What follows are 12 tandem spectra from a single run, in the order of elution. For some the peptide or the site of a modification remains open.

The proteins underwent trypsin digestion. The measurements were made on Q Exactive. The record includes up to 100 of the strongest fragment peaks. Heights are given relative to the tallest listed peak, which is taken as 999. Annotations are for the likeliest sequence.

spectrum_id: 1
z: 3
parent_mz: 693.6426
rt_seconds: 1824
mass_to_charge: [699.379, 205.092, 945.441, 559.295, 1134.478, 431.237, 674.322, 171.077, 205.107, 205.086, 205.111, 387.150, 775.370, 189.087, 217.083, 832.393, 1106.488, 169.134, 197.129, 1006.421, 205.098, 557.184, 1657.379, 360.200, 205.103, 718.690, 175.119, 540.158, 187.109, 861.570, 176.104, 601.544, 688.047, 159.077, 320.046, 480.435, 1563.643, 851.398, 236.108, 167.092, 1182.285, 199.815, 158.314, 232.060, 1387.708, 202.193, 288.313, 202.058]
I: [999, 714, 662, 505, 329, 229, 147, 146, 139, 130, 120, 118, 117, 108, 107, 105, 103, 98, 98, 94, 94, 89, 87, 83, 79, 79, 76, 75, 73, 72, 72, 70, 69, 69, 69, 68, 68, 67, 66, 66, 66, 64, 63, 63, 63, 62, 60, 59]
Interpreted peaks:
175.12  y1
360.20  y3
387.15  internal P[Oxidation]GTD
431.24  y4
559.30  y6
674.32  y7
775.37  y8
832.39  y9
945.44  y10
1006.42  b10
1106.49  a11
1134.48  b11
Sequence: GDFGERGETGQP[Oxidation]GTDGAAGQR
How sure: 40%
Next best: -

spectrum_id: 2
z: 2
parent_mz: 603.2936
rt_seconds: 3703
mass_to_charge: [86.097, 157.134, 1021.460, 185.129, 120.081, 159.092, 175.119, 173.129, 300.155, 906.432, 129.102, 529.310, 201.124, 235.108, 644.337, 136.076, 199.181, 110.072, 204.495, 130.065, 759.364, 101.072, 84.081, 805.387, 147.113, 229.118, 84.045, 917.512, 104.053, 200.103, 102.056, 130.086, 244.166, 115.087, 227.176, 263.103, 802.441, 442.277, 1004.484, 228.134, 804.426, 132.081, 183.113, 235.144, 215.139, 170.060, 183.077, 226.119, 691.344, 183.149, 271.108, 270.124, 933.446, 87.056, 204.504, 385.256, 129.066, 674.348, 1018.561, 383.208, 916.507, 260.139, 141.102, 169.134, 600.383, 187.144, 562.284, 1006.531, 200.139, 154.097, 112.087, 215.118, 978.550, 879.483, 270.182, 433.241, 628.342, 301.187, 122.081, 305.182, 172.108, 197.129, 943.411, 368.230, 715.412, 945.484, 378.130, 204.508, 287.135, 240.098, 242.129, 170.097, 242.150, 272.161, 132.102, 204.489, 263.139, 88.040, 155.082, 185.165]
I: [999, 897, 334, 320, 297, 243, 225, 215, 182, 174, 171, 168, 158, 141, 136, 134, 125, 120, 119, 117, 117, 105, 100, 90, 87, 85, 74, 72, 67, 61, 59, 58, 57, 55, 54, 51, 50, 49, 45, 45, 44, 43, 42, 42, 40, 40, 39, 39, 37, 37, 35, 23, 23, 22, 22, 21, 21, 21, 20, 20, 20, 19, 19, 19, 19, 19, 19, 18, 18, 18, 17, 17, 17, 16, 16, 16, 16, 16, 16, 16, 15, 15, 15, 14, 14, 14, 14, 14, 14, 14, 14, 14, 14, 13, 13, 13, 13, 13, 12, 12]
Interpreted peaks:
86.10  Imm-L/I
88.04  Imm-D
112.09  Imm-R-NH3
120.08  Imm-F
155.08  internal GP
157.13  a2
175.12  y1
185.13  b2
201.12  internal LD-CO
229.12  internal LD
235.11  internal DF-CO
263.10  internal DF
272.16  a3
300.16  b3
368.23  y3-NH3
378.13  internal DFD
385.26  y3
442.28  y4
529.31  y5
644.34  y6
759.36  y7
906.43  y8
1021.46  y9
Sequence: ALDFDDSGPIR
How sure: 99%
Next best: -

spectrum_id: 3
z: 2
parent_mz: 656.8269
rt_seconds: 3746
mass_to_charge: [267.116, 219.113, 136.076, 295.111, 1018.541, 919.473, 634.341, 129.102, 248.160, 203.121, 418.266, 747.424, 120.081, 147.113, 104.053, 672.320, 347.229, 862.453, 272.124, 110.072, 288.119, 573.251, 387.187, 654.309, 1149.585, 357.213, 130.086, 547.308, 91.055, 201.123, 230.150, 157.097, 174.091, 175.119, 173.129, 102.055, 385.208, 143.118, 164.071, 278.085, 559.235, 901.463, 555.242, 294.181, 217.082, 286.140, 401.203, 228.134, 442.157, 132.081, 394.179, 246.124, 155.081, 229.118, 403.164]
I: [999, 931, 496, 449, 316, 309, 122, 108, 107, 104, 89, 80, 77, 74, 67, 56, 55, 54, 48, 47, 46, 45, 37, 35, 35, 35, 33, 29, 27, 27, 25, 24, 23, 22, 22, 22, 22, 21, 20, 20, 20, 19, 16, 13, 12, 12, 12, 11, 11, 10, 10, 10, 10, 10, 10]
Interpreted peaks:
102.06  Imm-E
104.05  Imm-M
129.10  y1-H2O
130.09  y1-NH3
136.08  Imm-Y
147.11  y1
157.10  internal VG
173.13  internal IS-CO
201.12  internal IS
217.08  internal SE
229.12  internal DI
230.15  y2-H2O
248.16  y2
267.12  a2
272.12  internal VGD
286.14  internal GDI
288.12  internal SEA
295.11  b2
347.23  y3
385.21  internal VGDI
387.19  internal SEAV
394.18  b3
401.20  internal ISEA
403.16  internal MVGD
418.27  y4
547.31  y5
634.34  y6
747.42  y7
862.45  y8
901.46  y9-H2O
919.47  y9
1018.54  y10
1149.59  y11
Sequence: YMVGDISEAVTK
How sure: 99%
Next best: -

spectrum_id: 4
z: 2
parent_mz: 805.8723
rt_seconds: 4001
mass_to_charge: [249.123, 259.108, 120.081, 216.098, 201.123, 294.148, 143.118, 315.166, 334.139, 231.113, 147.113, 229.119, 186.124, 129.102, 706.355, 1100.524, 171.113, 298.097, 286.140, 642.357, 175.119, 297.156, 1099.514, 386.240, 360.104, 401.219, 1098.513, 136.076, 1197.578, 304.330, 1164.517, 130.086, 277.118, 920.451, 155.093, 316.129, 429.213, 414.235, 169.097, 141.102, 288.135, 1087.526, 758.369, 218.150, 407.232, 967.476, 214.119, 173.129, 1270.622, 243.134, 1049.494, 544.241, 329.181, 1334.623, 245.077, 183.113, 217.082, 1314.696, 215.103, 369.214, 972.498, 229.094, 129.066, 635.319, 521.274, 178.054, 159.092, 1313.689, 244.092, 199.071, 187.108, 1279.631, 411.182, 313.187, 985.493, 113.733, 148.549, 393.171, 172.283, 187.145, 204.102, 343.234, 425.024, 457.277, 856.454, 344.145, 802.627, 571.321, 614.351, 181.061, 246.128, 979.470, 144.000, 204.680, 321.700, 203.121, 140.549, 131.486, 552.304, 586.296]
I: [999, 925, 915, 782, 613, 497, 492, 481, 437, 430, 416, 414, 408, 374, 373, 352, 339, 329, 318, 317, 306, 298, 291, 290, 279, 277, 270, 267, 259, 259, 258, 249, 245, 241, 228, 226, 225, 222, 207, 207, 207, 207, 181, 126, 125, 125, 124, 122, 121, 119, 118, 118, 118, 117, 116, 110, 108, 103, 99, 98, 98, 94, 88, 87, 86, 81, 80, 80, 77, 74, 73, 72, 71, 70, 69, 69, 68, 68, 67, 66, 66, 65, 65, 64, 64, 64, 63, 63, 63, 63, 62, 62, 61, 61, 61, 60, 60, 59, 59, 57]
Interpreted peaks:
120.08  Imm-F
129.10  y1-H2O
130.09  y1-NH3
147.11  y1
249.12  a2
259.11  b2-H2O
277.12  b2
286.14  internal GLD
294.15  y2
316.13  b3-H2O
334.14  b3
343.23  y3-CH4SO
344.15  internal EN[Deamidated]V
360.10  internal DEN[Deamidated]
407.23  y3
429.21  b4-H2O
457.28  y4-CH4SO
521.27  y4
544.24  b5-H2O
571.32  y5-CH4SO
635.32  y5
642.36  y6-CH4SO
706.36  y6
856.45  y8-CH4SO
920.45  y8
985.49  y9-CH4SO
1049.49  y9
1100.52  y10-CH4SO
1164.52  y10
1270.62  y12-CH4SO
1334.62  y12
Sequence: EFGLDEN[Deamidated]VANNIM[Oxidation]K
How sure: 95%
Next best: -

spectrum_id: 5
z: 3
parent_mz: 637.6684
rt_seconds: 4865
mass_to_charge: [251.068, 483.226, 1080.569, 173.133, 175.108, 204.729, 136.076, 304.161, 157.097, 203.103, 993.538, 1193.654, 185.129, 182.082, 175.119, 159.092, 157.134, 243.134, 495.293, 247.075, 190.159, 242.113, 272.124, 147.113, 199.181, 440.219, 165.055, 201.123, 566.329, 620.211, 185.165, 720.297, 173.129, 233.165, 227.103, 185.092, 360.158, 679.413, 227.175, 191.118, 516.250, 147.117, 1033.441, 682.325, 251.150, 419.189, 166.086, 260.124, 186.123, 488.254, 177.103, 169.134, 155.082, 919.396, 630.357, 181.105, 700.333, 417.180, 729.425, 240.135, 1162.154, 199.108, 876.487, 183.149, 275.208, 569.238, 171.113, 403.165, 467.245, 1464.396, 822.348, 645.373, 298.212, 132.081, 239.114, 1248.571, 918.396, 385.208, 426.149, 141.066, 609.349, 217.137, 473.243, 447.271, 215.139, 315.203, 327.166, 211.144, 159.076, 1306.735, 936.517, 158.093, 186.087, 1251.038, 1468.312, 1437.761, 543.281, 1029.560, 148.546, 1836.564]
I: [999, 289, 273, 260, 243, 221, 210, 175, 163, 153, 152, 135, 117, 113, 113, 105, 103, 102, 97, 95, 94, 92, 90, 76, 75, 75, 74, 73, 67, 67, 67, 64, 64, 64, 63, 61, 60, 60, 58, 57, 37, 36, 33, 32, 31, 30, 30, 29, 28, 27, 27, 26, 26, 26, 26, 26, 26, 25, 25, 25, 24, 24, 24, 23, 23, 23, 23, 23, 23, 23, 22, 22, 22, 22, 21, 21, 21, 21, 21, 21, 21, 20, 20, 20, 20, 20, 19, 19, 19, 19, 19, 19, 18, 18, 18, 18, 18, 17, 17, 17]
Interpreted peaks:
136.08  Imm-Y
147.11  y1
175.11  a2
185.09  b2-H2O
186.09  internal GGA
203.10  b2
242.11  b3-H2O
260.12  b3
272.12  internal GVD
275.21  y2
315.20  y3-NH3
360.16  internal DML
385.21  internal AELA
403.17  internal GVDM
473.24  internal DMLL
495.29  y4
566.33  y5
679.41  y6
700.33  b7-H2O
936.52  y9
993.54  y10
1080.57  y11
1193.65  y12
1306.74  y13
Sequence: TTGVDMLLSGGAELAYGKK
How sure: 99%
Next best: -

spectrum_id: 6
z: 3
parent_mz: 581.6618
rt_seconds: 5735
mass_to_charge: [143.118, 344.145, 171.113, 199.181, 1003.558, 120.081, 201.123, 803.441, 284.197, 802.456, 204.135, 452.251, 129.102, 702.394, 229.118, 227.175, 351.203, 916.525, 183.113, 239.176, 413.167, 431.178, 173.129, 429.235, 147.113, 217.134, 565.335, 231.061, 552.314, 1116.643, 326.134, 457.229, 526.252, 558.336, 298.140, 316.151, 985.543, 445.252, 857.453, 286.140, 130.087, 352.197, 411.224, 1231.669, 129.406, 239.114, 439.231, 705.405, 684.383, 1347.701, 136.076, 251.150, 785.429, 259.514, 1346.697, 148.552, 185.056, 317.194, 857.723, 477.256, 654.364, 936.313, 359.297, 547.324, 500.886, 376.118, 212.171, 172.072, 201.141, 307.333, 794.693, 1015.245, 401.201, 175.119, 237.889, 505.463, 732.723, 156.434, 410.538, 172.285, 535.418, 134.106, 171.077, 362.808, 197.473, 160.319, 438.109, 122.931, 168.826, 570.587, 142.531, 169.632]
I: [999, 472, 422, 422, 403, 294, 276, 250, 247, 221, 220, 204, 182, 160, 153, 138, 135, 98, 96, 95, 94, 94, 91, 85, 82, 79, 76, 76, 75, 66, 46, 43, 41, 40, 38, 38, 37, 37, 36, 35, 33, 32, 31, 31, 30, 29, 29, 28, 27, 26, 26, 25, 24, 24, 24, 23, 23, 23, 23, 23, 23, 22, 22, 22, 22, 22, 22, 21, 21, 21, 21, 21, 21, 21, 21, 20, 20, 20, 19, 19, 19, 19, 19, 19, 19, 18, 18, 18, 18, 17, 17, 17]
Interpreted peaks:
120.08  Imm-F
129.10  y1-H2O
130.09  y1-NH3
143.12  a2
147.11  y1
171.11  b2
173.13  internal IS-CO
183.11  internal IS-H2O
199.18  internal LI-CO
201.12  internal IS
204.14  y2
227.18  internal LI
229.12  internal LD
231.06  internal DD
239.11  internal TH
251.15  internal HL
284.20  b3
298.14  internal DIS-H2O
316.15  internal DIS
344.15  internal LDD
351.20  y3
352.20  internal LTH
429.24  internal DISL
431.18  internal DDIS
439.23  internal SLTH
452.25  y4
457.23  internal ILDD
547.32  y5-H2O
565.34  y5
684.38  y6-H2O
702.39  y6
785.43  y7-H2O
803.44  y7
916.53  y8
985.54  y9-H2O
1003.56  y9
1116.64  y10
1231.67  y11
1346.70  y12
1347.70  y12 13C
Sequence: GLILDDISLTHLTFGK
How sure: 99%
Next best: -

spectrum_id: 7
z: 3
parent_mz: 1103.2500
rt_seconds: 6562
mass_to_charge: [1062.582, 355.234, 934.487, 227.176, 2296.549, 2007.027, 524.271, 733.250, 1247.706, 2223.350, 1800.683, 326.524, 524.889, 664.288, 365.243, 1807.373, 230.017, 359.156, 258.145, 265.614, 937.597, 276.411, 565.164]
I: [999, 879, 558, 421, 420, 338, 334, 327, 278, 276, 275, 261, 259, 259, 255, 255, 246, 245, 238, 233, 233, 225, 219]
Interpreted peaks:
227.18  b2
258.15  y2-H2O
355.23  b3
524.27  y4
934.49  y8
1062.58  y9
Sequence: ILQLEEEYIQNVC[Carbamidomethyl]SDIIAIKPDVVFTEK via the M+1 peak
How sure: 60%
Next best: -

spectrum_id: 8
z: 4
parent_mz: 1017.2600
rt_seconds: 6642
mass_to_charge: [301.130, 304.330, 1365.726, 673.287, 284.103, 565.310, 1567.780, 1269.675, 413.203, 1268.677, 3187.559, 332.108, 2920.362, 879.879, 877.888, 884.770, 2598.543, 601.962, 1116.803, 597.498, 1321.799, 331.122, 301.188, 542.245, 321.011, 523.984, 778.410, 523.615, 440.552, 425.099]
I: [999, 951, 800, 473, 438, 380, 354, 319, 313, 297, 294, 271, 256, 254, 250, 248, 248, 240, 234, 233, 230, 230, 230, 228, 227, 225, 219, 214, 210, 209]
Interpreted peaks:
284.10  b2-NH3
301.13  b2
332.11  internal SDE
413.20  internal PLSD
542.25  internal PLSDE
565.31  y5
673.29  internal PLSDEM
1268.68  y11
1269.68  y11 13C
1365.73  y12
1567.78  y14
Sequence: WNPLSDEMPYITLTSHIQ[Deamidated]SALVDSPPEIVQHGVFSR via the M+1 peak
How sure: 35%
Next best: WNPLSDEMPYITLTSHIQSALVDSPPEIVQHGVFSR via the M+2 peak (confidence 25%)
Either deamidation, or the instrument picked a heavier isotope.

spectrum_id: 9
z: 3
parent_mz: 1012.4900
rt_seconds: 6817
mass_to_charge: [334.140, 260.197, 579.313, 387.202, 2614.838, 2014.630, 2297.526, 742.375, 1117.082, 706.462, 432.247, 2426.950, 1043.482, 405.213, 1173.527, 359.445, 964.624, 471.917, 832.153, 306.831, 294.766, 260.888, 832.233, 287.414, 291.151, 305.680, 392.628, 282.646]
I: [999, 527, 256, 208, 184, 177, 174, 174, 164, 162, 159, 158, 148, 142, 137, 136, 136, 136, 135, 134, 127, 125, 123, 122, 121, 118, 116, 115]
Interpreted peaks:
260.20  y2
334.14  b3
432.25  y4
579.31  y5
742.38  y6
1043.48  y8
Sequence: EGFVPSNYLALQQTLEAEDWYFGDIK via the M+2 peak
How sure: 55%
Next best: -

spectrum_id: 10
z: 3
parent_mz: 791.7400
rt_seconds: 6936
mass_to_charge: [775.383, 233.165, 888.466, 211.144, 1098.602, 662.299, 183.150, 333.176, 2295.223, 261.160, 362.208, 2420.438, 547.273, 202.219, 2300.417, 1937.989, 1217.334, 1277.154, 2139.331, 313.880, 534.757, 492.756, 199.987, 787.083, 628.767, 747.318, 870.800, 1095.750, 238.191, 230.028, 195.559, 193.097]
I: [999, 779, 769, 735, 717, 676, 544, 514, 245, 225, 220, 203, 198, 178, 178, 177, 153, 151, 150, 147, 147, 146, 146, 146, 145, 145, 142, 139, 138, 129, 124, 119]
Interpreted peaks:
183.15  internal PL-CO
211.14  internal PL
233.17  a2
261.16  b2
333.18  y3
362.21  b3
547.27  y5
662.30  y6
775.38  y7
888.47  y8
1098.60  y10
Sequence: LFTVSSFETDFPLILDVDGEK via the M+1 peak
How sure: 90%
Next best: -

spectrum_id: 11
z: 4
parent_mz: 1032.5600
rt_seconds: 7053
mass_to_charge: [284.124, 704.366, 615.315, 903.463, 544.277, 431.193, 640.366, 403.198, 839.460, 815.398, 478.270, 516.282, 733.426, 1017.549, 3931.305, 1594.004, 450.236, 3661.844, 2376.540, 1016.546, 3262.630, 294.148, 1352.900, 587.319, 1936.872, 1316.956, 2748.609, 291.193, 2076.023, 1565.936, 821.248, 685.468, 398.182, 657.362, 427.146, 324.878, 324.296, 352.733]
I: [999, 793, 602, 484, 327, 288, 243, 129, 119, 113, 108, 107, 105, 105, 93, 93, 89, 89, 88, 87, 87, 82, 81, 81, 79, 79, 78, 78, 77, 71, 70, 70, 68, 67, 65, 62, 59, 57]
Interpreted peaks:
284.12  internal PAD
294.15  y2
431.19  internal PADF
478.27  y4
544.28  internal PADFL
615.32  internal PADFLA
640.37  y6-CH4SO
657.36  b6
704.37  y6
815.40  y7-NH3
839.46  y8-CH4SO
903.46  y8
1016.55  y9
1017.55  y9 13C
Sequence: IIPADFLAPVETQNPIADGVHHTILLANFLAQPEALM[Oxidation]K via the M+3 peak
How sure: 55%
Next best: -

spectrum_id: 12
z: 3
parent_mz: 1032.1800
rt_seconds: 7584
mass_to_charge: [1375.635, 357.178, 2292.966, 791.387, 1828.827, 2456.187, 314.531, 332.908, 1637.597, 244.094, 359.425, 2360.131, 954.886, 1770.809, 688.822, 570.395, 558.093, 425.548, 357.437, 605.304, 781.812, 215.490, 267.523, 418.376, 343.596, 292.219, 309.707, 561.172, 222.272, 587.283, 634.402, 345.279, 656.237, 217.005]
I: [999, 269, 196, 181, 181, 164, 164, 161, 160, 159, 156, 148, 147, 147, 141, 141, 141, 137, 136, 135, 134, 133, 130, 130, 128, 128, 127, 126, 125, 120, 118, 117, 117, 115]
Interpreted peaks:
244.09  b2
357.18  b3
605.30  y5
791.39  y6
1375.64  y12
Sequence: NELSLLADEVITVYSAPGLDSDWMIGER via the M+1 peak
How sure: 60%
Next best: -